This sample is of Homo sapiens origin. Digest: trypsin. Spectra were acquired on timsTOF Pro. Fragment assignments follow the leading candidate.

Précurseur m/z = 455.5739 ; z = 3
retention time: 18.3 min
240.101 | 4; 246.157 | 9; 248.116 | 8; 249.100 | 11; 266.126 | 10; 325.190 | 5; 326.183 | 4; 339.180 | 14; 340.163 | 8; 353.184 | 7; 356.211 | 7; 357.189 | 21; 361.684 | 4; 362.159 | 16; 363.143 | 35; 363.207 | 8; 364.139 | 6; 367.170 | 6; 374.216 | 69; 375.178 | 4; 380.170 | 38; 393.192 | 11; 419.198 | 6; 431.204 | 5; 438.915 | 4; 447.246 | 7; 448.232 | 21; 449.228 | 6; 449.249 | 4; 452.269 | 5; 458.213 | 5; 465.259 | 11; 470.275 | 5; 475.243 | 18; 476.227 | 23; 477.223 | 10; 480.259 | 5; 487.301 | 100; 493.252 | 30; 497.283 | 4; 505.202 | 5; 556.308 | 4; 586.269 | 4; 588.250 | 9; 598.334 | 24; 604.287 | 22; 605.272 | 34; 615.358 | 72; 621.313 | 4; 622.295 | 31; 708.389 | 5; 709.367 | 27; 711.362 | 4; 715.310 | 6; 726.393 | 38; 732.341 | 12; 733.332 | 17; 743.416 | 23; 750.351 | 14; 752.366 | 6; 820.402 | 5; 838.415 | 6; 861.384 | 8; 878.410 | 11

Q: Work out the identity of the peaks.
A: 246.157 is y2 +AR | 374.216 is y3 +Q | 487.301 is y4 +I | 615.358 is y5 +Q | 743.416 is y6 +Q | 266.126 is b2 +QH | 380.170 is b3 +N | 493.252 is b4 +L | 622.295 is b5 +E | 750.351 is b6 +Q | 878.410 is b7 +Q | 357.189 is y3-NH3 | 470.275 is y4-NH3 | 598.334 is y5-NH3 | 726.393 is y6-NH3 | 248.116 is b2-H2O | 249.100 is b2-NH3 | 362.159 is b3-H2O | 363.143 is b3-NH3 | 475.243 is b4-H2O | 476.227 is b4-NH3 | 604.287 is b5-H2O | 605.272 is b5-NH3 | 732.341 is b6-H2O | 733.332 is b6-NH3 | 367.170 is b6-NH3^2 | 861.384 is b7-NH3 | 431.204 is b7-NH3^2 | 465.259 is a4

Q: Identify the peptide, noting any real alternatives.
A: QHNLEQQIQAR
Estimated probability: 0.99

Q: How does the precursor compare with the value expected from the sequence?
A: m/z (calc) = 455.5725; error = +3.1 ppm.

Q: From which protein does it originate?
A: Spectrin alpha chain, non-erythrocytic 1 (SPTAN1, Q13813), residues 2305 to 2315.

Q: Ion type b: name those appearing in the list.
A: b2, b3, b4, b5, b6 and b7.

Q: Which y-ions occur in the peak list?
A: y2, y3, y4, y5 and y6.